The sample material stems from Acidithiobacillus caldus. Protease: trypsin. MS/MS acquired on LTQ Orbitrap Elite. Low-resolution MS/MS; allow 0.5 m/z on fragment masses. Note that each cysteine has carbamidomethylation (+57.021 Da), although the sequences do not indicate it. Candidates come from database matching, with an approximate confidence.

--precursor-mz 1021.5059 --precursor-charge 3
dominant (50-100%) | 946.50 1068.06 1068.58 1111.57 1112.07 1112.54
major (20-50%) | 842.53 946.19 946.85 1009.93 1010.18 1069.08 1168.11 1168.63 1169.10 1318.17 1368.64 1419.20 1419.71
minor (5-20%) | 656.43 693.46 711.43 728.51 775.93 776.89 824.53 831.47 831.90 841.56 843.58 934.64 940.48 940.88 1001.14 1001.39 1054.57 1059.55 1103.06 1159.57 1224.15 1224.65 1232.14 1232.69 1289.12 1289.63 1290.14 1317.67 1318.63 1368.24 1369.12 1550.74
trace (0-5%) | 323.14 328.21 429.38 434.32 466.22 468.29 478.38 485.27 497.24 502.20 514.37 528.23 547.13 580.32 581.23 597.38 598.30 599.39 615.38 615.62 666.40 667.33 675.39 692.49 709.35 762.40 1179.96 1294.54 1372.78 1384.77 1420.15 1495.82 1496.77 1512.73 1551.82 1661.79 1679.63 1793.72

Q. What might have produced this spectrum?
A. LITTGNQLSPDMIQPDHFPDWGPNIQK
Est. probability: 99%

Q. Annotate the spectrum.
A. 328.21 = b3, 429.38 = b4, 468.29 = b5-H2O, 656.43 = y6, 711.43 = b7-NH3, 728.51 = b7, 775.93 = y13²⁺, 824.53 = y7-H2O or b8-NH3, 841.56 = b8, 842.53 = y7, 843.58 = y7 M+1, 940.48 = y8-NH3 or y25-H2O³⁺, 946.50 = y25³⁺, 1054.57 = y9, 1068.06 = y18²⁺, 1168.11 = y20²⁺, 1232.14 = y21²⁺, 1289.12 = y22²⁺, 1317.67 = y23²⁺, 1368.64 = y24²⁺, 1384.77 = b13, 1512.73 = b14, 1550.74 = y13, 1551.82 = y13 M+1, 1661.79 = y14-NH3

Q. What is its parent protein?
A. Heterodisulfide reductase subunit C (BAE27_00990, A0A1E7YQU1), residues 116 to 142.